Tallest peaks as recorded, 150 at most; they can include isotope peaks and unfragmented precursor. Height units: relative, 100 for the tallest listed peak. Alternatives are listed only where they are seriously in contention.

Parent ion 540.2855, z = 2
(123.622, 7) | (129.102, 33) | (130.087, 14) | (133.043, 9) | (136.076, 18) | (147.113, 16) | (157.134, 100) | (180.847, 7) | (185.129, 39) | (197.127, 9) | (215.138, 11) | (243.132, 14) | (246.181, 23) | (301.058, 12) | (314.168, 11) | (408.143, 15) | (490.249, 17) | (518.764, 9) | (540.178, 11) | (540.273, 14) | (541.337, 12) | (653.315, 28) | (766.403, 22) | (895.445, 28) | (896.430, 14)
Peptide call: ALELYEDVK
Probability: 0.99
Other contenders: none
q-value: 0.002; Residues the ladder does not order: A1-L2, E6-D7
Peak identities:
mz,ion
129.102,y1-H2O
130.087,y1-NH3
136.076,imm Y
147.113,y1
157.134,a2
185.129,b2
246.181,y2
314.168,b3
408.143,YED internal
490.249,y4
653.315,y5
766.403,y6
895.445,y7

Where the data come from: The study identifies Nicotiana benthamiana proteins that bind RNA fragments or signal sequences involved in selective small-RNA accumulation. RNA baits were used to trap interacting proteins, which were then identified by LC-MS/MS. The sample: organism: Nicotiana benthamiana. The proteins had been digested by trypsin. How were the spectra acquired? On Orbitrap Exploris 480, using HCD.